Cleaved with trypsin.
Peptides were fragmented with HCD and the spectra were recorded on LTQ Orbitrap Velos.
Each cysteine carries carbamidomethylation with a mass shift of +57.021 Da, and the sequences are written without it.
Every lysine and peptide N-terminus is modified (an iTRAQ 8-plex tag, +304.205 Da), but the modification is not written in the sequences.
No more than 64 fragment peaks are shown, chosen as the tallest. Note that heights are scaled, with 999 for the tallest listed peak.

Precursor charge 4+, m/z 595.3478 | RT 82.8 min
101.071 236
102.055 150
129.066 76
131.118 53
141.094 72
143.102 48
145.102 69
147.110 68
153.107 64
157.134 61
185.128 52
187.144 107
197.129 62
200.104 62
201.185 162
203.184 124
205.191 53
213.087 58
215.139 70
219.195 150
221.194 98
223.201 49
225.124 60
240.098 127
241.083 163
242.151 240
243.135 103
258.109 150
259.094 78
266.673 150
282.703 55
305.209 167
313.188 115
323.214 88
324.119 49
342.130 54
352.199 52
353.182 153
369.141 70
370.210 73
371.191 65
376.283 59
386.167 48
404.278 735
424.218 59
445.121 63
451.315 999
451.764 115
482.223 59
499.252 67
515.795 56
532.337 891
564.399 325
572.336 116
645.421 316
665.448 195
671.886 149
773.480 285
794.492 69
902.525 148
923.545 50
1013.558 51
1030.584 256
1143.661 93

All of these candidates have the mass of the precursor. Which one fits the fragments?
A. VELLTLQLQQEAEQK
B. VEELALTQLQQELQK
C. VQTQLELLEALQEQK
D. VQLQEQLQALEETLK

Candidate D, VQLQEQLQALEETLK. Number of matched b and y ions: 3 for A, 3 for B, 3 for C and 13 for D.

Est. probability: 0.99
Fragment assignments:
y1+ 451.315
y2+ 564.399
y2++ 282.703
y3+ 665.448
y4+ 794.492
y5+ 923.545
b1+ 404.278
b2+ 532.337
b3+ 645.421
b4+ 773.480
b5+ 902.525
b6+ 1030.584
b7+ 1143.661
b6-NH3+ 1013.558
a1+ 376.283
AL-CO internal 157.134
AL internal 185.128
TL-CO internal 187.144
TL-H2O internal 197.129
QA internal 200.104
TL internal 215.139
LE-H2O internal 225.124
QE-H2O internal 240.098
EE-H2O internal 241.083
QL internal 242.151
LE internal 243.135
QE internal 258.109
EE internal 259.094
LQA internal 313.188
LQE-H2O internal 353.182
QLQ internal 370.210
LQE internal 371.191
QEQ internal 386.167
QLQE internal 499.252
immonium Q 101.071
immonium E 102.055
intact tag 305.209